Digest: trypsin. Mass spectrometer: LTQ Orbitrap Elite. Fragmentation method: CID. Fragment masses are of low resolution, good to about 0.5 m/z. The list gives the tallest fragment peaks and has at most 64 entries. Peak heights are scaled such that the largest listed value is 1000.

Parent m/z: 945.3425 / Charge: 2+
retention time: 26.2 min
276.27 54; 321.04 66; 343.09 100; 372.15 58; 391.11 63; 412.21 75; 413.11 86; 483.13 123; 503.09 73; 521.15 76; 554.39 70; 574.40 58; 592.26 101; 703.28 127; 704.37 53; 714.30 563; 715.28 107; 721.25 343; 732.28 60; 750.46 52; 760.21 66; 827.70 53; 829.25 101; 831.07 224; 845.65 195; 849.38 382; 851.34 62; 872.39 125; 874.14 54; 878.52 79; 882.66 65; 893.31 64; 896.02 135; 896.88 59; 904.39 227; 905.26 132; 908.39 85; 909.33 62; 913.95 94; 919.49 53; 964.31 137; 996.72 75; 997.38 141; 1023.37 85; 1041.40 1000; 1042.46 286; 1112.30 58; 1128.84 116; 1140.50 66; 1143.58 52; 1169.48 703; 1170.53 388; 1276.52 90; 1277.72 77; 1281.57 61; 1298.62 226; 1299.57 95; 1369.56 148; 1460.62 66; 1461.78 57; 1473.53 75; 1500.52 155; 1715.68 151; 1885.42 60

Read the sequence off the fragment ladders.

Taking the precursor at m/z 945.3425 with its charge of 2+, we get a neutral mass of 1888.670 Da.

y ladder (C-terminus first), start = water + proton (19.018):
y2 276.27: +257.25 = possibly A + W, or C(+57.02) + P, or E + K/Q, or R + T
y3 391.11: +114.84 = D
y4 554.39: +163.28 = Y
y5 714.30: +159.91 = C(+57.02)
y6 829.25: +114.95 = D
y8 1041.40: +212.15 = possibly D + P, or L/I + V
y ion 1169.48: +128.08 = possibly K/Q, or A + G
y ion 1298.62: +129.14 = E
y ion 1369.56: +70.94 = A
Step from the last y ion to MH+: 520.12 = an open gap

b ladder (N-terminus first), start = proton (1.007):
b ion 521.15: +520.14 = an open gap
b ion 592.26: +71.11 = A
b ion 721.25: +128.99 = E
b ion 849.38: +128.13 = possibly K/Q, or A + G
b ion 964.31: +114.93 = D
b ion 1715.68: +751.37 = an open gap
Last b ion to whole peptide (MH+, less water): 155.99 = R

Across the two ladders, b 964.31 to the complement of y 829.25: 97.12 = P
Across the two ladders, b 1715.68 to the complement of y 276.27: 101.27 = T

That gives (520.14 Da)AE(128.13 Da)DPDC[Carbamidomethyl]YDTR; these steps do not settle the rest.

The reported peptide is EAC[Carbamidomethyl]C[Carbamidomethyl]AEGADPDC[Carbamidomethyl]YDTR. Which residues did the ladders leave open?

The gap of 520.14 is EAC[Carbamidomethyl]C[Carbamidomethyl], calculated 520.141.
The gap of 128.13 is GA, calculated 128.059.
Calculated mass 1888.666 Da; observed 1888.670 Da.

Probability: 0.99
Peaks accounted for: y2 = 276.27; b3-H2O = 343.09; y3 = 391.11; b4-H2O = 503.09; b4 = 521.15; y4 = 554.39; b5 = 592.26; b6-H2O = 703.28; b6-H2O isotope = 704.37; y5 = 714.30; y5 isotope = 715.28; b6 = 721.25; b7-H2O = 760.21; y6 = 829.25; y14++ = 845.65; b8 = 849.38; y7-H2O = 908.39; b9 = 964.31; y8-H2O = 1023.37; y8 = 1041.40; y8 isotope = 1042.46; y10 = 1169.48; y10 isotope = 1170.53; y11-NH3 = 1281.57; y11 = 1298.62; y11 isotope = 1299.57; y12 = 1369.56; b15 = 1715.68